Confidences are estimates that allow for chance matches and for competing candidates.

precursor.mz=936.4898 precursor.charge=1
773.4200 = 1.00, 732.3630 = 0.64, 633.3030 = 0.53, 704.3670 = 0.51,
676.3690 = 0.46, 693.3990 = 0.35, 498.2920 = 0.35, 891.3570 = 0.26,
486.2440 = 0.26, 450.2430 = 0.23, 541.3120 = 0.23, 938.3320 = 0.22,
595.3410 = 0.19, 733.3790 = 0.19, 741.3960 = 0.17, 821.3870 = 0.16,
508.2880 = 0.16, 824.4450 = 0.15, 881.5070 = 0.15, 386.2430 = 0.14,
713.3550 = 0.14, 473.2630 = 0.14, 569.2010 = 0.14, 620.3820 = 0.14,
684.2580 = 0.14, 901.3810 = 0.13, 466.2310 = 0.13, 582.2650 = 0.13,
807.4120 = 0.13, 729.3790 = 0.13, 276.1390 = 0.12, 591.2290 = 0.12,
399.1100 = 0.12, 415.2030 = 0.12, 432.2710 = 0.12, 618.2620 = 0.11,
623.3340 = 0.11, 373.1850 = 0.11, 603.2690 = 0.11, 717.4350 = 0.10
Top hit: YPPGAFVSV
Probability correct: 0.99
Competing matches: n/a
PTMs: none | Calculated mass: 935.4753 Da | Intensity explained: 39% | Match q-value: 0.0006 | Source protein: Phospholipase A-2-activating protein (PLAA, Q9Y263) | Protein positions: 29-37 | Precursor neutral mass: 935.483 Da
Ions assigned: {"676.37": "y7", "773.42": "y8", "415.20": "b4", "486.24": "b5", "633.30": "b6", "732.36": "b7", "276.14": "int GAF", "373.19": "int PGAF", "733.38": "b7 13C"}

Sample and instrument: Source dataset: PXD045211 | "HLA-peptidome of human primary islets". Organism: Homo sapiens. Sample conditions: material: pancreatic islets; clinical group: non-diabetic donor; treatment: none (untreated); extract: HLA class I-bound peptides (W6/32 immunoprecipitation). Digestion enzyme: none used. The data come from timsTOF SCP.